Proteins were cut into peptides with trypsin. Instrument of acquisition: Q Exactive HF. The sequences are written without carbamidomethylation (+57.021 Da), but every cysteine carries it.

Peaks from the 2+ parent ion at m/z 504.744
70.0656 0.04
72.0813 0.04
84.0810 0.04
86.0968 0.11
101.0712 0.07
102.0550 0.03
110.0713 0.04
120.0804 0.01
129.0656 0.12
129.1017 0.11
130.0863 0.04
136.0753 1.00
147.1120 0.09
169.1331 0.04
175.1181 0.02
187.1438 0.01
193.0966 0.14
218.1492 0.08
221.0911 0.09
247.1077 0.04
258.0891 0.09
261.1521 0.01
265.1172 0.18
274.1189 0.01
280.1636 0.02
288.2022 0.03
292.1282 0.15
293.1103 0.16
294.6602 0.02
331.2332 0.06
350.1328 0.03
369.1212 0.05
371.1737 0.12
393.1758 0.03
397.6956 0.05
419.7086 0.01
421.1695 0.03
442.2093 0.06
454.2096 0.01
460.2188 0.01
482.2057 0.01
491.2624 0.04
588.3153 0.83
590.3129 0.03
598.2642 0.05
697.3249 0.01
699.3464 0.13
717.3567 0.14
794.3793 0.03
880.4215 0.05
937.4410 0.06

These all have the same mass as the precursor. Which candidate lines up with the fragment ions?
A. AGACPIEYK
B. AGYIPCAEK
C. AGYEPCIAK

Select C (AGYEPCIAK).

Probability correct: 99%
Assigned peaks:
* 70.0656 = immonium P
* 84.0810 = immonium K-NH3
* 86.0968 = immonium L/I
* 101.0712 = a2
* 102.0550 = immonium E
* 129.0656 = b2
* 129.1017 = y1-H2O
* 130.0863 = y1-NH3
* 136.0753 = immonium Y
* 147.1120 = y1
* 193.0966 = internal GY-CO
* 218.1492 = y2
* 221.0911 = internal GY
* 258.0891 = internal PC
* 265.1172 = internal YE-CO
* 274.1189 = b3-H2O
* 292.1282 = b3
* 293.1103 = internal YE
* 294.6602 = y5^2+
* 331.2332 = y3
* 350.1328 = internal GYE
* 371.1737 = internal PCI
* 393.1758 = a4
* 421.1695 = b4
* 442.2093 = internal PCIA
* 460.2188 = y8-H2O^2+
* 491.2624 = y4
* 588.3153 = y5
* 699.3464 = y6-H2O
* 717.3567 = y6
* 880.4215 = y7
* 937.4410 = y8